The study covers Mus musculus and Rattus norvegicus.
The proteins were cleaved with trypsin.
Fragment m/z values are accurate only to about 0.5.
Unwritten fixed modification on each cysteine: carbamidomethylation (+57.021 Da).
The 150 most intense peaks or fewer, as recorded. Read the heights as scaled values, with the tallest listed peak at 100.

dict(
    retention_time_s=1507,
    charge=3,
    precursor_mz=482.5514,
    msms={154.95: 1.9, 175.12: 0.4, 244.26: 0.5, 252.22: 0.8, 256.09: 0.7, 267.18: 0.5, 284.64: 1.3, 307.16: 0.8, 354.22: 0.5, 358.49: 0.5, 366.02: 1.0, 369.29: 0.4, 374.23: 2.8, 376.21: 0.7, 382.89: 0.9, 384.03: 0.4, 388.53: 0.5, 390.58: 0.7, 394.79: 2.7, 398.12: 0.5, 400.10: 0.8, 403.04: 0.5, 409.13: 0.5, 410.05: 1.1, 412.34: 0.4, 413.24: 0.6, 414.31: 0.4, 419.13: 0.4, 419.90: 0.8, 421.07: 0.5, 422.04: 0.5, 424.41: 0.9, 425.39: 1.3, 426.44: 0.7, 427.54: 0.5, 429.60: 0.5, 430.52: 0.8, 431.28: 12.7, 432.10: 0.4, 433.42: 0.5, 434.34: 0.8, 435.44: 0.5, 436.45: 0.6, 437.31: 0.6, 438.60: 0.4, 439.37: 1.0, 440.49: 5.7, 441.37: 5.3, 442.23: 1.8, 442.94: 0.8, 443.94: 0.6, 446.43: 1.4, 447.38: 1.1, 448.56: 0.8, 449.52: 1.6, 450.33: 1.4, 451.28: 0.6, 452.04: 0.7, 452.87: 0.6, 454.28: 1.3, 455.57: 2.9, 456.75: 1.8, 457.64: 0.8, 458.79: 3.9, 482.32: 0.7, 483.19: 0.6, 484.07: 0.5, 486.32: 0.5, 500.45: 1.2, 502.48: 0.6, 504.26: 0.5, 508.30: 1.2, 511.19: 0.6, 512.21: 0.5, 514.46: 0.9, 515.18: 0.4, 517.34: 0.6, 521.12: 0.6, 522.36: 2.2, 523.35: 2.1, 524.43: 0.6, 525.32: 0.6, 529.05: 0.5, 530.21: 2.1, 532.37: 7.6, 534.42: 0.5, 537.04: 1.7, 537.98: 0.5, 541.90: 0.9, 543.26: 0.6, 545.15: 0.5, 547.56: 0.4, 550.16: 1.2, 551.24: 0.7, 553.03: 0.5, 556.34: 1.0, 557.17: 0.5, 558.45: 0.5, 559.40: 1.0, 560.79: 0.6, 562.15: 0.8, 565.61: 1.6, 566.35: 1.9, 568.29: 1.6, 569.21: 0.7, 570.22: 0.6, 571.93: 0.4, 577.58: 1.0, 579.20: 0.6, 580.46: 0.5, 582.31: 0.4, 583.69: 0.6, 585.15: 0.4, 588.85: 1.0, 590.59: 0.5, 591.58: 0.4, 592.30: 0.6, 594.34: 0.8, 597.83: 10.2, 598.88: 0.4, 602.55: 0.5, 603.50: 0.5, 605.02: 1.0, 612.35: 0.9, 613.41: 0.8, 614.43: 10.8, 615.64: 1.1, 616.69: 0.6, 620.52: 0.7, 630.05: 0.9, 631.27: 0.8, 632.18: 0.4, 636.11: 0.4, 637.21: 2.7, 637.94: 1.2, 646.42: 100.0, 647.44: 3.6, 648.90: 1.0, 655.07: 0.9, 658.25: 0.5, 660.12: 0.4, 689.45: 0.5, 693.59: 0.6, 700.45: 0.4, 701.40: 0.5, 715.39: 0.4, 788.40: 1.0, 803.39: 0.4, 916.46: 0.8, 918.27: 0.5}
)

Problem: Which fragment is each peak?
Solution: 374.23 y4, 394.79 y8++, 458.79 y10++ +GA, 532.37 y11++ +M(ox), 597.83 y12++ +M, 646.42 y13++ +P, 530.21 b5

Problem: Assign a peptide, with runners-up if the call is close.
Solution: GPPMM(ox)GAGYGHGAAR 0.90 / GPPM(ox)MGAGYGHGAAR 0.10

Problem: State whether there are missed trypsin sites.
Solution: None.